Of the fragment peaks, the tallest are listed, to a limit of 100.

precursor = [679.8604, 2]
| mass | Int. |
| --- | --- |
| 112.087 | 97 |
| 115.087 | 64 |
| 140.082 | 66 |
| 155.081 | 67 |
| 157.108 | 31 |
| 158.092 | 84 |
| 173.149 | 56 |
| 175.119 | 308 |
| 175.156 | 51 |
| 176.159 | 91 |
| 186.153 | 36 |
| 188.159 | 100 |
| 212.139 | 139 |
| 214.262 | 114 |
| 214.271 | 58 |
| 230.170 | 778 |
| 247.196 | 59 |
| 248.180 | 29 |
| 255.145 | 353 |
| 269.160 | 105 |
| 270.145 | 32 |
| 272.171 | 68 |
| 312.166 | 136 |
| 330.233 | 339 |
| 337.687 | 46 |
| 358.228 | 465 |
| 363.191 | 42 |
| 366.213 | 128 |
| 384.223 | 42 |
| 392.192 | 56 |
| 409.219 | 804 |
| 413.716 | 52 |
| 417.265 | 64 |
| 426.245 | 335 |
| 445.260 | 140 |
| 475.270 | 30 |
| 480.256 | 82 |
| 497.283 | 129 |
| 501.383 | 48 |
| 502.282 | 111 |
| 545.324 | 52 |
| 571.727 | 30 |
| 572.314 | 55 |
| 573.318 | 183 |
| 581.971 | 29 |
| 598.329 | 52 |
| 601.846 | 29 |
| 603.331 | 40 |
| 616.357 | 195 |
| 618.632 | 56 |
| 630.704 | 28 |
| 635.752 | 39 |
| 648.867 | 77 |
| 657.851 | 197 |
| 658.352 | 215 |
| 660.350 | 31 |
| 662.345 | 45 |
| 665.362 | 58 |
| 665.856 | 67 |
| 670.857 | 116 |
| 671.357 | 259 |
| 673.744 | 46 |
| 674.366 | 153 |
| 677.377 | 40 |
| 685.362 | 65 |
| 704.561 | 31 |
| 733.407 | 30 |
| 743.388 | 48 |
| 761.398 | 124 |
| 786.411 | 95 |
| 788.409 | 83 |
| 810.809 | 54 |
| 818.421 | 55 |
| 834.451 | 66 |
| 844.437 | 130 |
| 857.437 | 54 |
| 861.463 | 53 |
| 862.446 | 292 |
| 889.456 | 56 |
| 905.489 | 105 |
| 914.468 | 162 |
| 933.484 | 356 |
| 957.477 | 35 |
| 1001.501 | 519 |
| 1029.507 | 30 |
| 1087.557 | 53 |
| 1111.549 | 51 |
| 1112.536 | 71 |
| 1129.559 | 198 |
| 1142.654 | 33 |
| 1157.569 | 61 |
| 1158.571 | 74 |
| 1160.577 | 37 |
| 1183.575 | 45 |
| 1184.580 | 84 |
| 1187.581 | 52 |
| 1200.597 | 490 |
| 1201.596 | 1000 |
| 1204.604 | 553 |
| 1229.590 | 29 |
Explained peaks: 175.119 -> y1 +R | 272.171 -> y2 +P | 426.245 -> y4 +PG | 497.283 -> y5 +A | 598.329 -> y6 +T | 685.362 -> y7 +S | 786.411 -> y8 +T | 914.468 -> y10 +GA | 1001.501 -> y11 +S | 358.228 -> b1 +(+229.16)-Q | 445.260 -> b2 +S | 502.282 -> b3 +G | 573.318 -> b4 +A | 674.366 -> b5 +T | 761.398 -> b6 +S | 862.446 -> b7 +T | 933.484 -> b8 +A | 1087.557 -> b10 +PG | 157.108 -> y1-H2O | 158.092 -> y1-NH3 | 255.145 -> y2-NH3 | 312.166 -> y3-NH3 | 409.219 -> y4-NH3 | 480.256 -> y5-NH3 | 743.388 -> b6-H2O | 844.437 -> b7-H2O | 330.233 -> a1 | 417.265 -> a2 | 545.324 -> a4 | 733.407 -> a6 | 834.451 -> a7 | 905.489 -> a8 | 670.857 -> prec-H2O++ | 671.357 -> prec-NH3++ | 155.081 -> PG internal | 270.145 -> TAP internal | 112.087 -> imm. R-NH3 | 230.170 -> intact tag
ID: (+229.16)-QSGATSTAPGPR
Reliability: 0.99
Mass error: -6.6 ppm
Matched intensity: 55%
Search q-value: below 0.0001
From protein: Xin actin binding repeat containing 1 (XIRP1, A0A9L0S527)
Taxon: Equus caballus
Order not fixed by the main ion series: P9-G10

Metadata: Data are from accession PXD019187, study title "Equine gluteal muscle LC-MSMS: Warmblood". Sample source (organism): Equus caballus. The study asks which molecular changes drive myofibrillar myopathy (MFM) in Warmblood horses. Gluteus medius biopsies from 5 MFM and 4 control Warmblood horses were profiled by TMT10 quantitative proteomics alongside a separate mRNA-seq dataset. Conditions of this sample: strain: Warmblood; material: gluteus medius muscle; mixed groups: myofibrillar myopathy and control horses in one TMT10 set; extract: RIPA buffer protein extract, tryptic peptides. The enzyme used for digestion was trypsin. Source instrument: Q Exactive HF.